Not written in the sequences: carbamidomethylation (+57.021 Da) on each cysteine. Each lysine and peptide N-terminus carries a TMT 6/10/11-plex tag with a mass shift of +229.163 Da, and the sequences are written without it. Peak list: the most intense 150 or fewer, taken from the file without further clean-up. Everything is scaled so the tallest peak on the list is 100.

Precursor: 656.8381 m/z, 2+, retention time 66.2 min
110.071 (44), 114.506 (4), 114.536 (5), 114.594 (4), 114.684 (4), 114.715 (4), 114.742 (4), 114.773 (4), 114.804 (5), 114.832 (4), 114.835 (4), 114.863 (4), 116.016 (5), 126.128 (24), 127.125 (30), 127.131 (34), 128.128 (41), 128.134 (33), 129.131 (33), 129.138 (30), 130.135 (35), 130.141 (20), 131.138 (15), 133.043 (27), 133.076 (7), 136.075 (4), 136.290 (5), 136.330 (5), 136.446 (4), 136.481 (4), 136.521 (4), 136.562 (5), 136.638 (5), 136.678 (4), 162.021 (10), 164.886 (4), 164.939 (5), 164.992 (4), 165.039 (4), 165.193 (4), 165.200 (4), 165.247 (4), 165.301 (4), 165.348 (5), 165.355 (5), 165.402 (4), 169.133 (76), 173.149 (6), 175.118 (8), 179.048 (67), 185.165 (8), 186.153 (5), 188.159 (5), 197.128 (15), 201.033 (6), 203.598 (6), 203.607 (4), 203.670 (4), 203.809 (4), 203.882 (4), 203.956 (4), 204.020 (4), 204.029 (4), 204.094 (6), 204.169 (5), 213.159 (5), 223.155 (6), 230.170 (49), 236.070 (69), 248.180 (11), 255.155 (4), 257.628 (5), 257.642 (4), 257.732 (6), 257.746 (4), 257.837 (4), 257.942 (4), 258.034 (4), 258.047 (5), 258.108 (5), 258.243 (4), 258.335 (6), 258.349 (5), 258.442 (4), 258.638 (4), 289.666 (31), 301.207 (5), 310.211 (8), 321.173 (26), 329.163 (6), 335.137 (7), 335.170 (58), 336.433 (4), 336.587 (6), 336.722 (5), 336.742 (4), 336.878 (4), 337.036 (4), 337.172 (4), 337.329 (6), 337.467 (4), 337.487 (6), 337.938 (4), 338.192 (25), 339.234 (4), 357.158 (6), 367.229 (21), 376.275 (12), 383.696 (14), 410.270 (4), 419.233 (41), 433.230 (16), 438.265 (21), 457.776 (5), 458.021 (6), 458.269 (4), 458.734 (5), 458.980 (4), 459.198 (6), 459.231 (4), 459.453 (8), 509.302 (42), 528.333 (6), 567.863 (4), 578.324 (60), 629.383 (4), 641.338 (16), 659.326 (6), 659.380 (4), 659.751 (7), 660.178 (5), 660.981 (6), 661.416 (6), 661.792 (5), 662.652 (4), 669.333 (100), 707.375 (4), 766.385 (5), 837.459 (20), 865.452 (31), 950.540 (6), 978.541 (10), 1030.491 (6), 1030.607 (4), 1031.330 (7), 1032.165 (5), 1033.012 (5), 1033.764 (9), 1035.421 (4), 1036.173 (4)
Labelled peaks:
ion	m/z
b4	669.333
y2	236.070
y1	179.048
cleaved tag	230.170
immonium H	110.071
b3	509.302
reporter	128.128
reporter	130.135
reporter	127.131
reporter	128.134
reporter	129.131
b6	865.452
reporter	127.125
reporter	129.138
immonium C(cam)	133.043
reporter	126.128
b1	367.229
b2	438.265
a6	837.459
reporter	130.141
a4	641.338
b6^2	433.230
reporter	131.138
b5^2	383.696
b7	978.541
int(PVL)	310.211
y3	335.137
int(CPV)	357.158
a7	950.540
b5	766.385
a2	410.270
a1	339.234
Peptide call: HAACPVLVGC
Est. probability: 0.99
Elemental formula: C53[13C]4H94N15[15N]O15S2 | Monoisotopic mass: 1311.6631 Da | Precursor error: -1.1 ppm | Organism: Mus musculus | Neutral mass: 1311.662 Da | Cleavage: one end was not made by the enzyme | Order not fixed by the main ion series: none

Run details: Sample from Mus musculus. Proteolysis was carried out with trypsin. Instrument: Q Exactive; fragmentation: HCD.